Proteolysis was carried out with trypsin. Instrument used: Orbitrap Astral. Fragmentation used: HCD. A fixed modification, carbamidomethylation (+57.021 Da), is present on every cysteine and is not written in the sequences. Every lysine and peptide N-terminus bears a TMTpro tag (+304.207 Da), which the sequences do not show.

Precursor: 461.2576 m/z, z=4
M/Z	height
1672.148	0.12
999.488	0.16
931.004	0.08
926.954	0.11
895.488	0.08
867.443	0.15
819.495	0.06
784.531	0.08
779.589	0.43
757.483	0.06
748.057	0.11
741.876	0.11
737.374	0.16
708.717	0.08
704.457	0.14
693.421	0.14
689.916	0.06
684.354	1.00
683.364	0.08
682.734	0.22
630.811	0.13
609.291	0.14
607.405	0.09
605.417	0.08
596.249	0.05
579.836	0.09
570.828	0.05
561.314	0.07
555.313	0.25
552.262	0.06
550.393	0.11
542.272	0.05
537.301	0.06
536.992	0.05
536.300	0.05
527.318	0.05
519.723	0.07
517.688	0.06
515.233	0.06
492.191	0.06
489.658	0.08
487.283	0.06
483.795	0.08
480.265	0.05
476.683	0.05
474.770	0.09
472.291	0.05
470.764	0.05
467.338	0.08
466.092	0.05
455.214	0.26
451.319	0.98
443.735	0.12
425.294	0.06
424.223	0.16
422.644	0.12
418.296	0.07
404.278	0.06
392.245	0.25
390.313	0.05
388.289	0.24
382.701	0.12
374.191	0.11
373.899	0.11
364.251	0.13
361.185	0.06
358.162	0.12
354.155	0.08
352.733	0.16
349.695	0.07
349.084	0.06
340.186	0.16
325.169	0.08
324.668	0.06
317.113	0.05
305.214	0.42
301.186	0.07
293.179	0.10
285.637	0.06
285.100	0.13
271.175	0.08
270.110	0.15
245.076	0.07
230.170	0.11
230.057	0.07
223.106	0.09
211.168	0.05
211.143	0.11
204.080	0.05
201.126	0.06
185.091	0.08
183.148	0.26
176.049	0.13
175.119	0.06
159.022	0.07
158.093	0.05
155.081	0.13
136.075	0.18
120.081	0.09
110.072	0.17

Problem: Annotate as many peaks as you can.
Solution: 451.32 [y1 +K]; 550.39 [y2 +V]; 607.41 [y3 +G]; 704.46 [y4 +P]; 352.73 [y4^2]; 819.50 [y5 +D]; 474.77 [y6^2 +E]; 579.84 [y8^2 +PL]; 392.25 [b1 +S]; 555.31 [b2 +Y]; 684.35 [b3 +E]; 570.83 [y8-18^2]; 537.30 [b2-18]; 364.25 [a1]; 527.32 [a2]; 270.11 [int DPG]; 340.19 [int EPL]; 358.16 [int LED]; 455.21 [int PLED]; 552.26 [int PLEDP]; 609.29 [int PLEDPG]; 136.08 [immonium Y]; 305.21 [intact tag]

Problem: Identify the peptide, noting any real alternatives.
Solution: SYEPLEDPGVK
Estimated confidence: secure, 99%

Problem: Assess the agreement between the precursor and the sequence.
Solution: The theoretical value, m/z 461.2590, yields a relative error of -3.0 ppm.